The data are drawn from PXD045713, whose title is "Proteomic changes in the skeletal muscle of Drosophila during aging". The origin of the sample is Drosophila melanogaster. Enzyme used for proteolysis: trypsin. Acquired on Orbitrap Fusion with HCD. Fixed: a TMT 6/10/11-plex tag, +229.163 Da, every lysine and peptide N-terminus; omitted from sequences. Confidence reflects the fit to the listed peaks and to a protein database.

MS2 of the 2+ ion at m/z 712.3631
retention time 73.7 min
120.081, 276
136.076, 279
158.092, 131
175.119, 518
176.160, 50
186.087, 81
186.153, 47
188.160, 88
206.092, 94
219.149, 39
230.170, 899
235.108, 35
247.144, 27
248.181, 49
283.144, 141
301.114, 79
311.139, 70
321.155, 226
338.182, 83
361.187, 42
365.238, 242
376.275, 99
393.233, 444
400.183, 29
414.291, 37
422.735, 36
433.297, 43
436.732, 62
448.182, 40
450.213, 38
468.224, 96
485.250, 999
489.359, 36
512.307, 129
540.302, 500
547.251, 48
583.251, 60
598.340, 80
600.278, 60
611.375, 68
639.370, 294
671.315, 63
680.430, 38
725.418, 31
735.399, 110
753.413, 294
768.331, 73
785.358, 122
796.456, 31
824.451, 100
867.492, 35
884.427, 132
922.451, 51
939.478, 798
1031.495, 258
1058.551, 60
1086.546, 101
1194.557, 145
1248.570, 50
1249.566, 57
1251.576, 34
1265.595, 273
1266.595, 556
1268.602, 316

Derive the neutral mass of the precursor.
By the relation M = (m/z − 1.00728) × 2, M is 1422.712 Da.

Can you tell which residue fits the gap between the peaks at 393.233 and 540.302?
Spacing 147.069 -> phenylalanine (F), residue mass 147.068.

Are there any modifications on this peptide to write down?
No modification to report.

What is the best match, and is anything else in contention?
1. YFVNADFYR, very strong, 99%

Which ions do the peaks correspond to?
175.119 is y1; 338.182 is y2; 485.250 is y3; 600.278 is y4; 671.315 is y5; 785.358 is y6; 884.427 is y7; 1031.495 is y8; 393.233 is b1; 540.302 is b2; 639.370 is b3; 753.413 is b4; 824.451 is b5; 939.478 is b6; 1086.546 is b7; 158.092 is y1-NH3; 321.155 is y2-NH3; 468.224 is y3-NH3; 583.251 is y4-NH3; 768.331 is y6-NH3; 735.399 is b4-H2O; 922.451 is b6-NH3; 365.238 is a1; 512.307 is a2; 611.375 is a3; 725.418 is a4; 796.456 is a5; 1058.551 is a7; 186.087 is int NA; 219.149 is int FV-CO; 247.144 is int FV; 283.144 is int FY-CO; 301.114 is int NAD; 311.139 is int FY; 361.187 is int FVN; 400.183 is int VNAD; 448.182 is int NADF; 120.081 is F immonium; 136.076 is Y immonium; 230.170 is cleaved tag

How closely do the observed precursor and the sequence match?
Since the calculated m/z is 712.3640, the error works out to -1.3 ppm.

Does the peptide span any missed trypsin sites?
It has none.